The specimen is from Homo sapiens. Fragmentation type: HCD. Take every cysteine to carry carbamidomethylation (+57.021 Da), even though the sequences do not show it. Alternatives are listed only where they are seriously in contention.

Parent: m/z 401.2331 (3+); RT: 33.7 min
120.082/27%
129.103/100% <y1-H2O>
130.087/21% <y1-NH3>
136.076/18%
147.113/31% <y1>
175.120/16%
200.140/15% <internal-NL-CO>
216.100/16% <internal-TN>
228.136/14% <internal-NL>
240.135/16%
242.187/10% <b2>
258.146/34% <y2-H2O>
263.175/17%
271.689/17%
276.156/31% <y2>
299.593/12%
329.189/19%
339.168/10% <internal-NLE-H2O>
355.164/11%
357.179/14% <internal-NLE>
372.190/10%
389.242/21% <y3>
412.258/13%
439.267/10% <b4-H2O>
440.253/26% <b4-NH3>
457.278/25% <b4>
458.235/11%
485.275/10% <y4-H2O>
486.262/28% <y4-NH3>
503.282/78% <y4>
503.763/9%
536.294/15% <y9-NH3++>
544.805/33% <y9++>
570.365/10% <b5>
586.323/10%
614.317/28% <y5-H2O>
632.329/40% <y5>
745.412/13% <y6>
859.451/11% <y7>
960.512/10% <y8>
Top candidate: LKTNLENLEK 99%
PTMs: none
Chemical formula: C52H92N14O18
Monoisotopic mass: 1200.6714 Da
Error: +5.0 ppm
Intensity explained: 76%
Taxon: Homo sapiens
Precursor neutral mass: 1200.677 Da